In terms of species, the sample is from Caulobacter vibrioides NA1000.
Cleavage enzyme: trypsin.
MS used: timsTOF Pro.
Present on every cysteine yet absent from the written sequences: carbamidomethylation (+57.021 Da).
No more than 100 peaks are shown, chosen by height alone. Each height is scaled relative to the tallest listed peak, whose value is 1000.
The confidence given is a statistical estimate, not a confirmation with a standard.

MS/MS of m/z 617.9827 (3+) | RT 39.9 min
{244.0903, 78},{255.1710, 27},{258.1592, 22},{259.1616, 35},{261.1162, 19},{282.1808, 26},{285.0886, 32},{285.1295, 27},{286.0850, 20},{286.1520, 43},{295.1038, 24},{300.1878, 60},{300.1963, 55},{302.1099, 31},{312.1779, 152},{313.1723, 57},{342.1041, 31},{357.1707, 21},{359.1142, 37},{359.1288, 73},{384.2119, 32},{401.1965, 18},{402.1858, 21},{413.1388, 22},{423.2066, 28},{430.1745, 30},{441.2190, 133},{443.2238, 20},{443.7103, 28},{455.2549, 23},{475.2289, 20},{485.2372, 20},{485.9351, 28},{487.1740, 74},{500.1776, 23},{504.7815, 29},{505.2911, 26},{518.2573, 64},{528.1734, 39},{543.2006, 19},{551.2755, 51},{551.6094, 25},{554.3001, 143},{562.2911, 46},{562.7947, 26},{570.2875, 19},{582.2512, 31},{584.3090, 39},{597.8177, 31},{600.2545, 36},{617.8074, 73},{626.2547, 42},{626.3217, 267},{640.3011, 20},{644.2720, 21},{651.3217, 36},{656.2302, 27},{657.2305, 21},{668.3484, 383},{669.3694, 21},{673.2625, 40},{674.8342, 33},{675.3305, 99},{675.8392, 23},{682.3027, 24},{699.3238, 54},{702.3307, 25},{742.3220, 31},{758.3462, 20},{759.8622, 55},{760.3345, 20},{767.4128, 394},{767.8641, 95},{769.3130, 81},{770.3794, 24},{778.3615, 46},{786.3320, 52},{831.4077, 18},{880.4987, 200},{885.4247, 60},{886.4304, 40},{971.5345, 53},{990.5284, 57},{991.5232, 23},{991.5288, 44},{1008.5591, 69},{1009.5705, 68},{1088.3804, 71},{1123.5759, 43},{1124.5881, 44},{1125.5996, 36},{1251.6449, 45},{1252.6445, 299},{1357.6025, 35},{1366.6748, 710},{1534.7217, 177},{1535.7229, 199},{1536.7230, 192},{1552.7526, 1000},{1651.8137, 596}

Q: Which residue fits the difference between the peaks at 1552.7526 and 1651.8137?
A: Peak-to-peak difference 99.0611; matches valine (V), residue mass 99.0684.

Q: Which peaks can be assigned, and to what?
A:
312.1779: y2 +HR
441.2190: y3 +E
554.3001: y4 +L
668.3484: y5 +N
767.4128: y6 +V
384.2119: y6²⁺
880.4987: y7 +L
1008.5591: y8 +Q
504.7815: y8²⁺
1123.5759: y9 +D
562.2911: y9²⁺
597.8177: y10²⁺ +A
1251.6449: y11 +G
626.3217: y11²⁺
1366.6748: y12 +D
1552.7526: y13 +W
518.2573: y13³⁺
1651.8137: y14 +V
551.2755: y14³⁺
300.1878: b3 +SLV
423.2066: y3-H2O
651.3217: y5-NH3
990.5284: y8-H2O
674.8342: y12-H2O²⁺
675.3305: y12-NH3²⁺
1534.7217: y13-H2O
1535.7229: y13-NH3
767.8641: y13-H2O²⁺
282.1808: b3-H2O
640.3011: b6-H2O
244.0903: int DQ
258.1592: int VW-CO
286.1520: int VW
430.1745: int WDGA
551.6094: y14³⁺ M+1
562.7947: y9²⁺ M+1
991.5232: y8-H2O M+1
991.5288: y8-H2O M+1
1009.5705: y8 M+1
1124.5881: y9 M+1
1125.5996: y9 M+2
1536.7230: y13-NH3 M+1

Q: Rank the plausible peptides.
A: SLVWDGADQLVNLEHR [99%]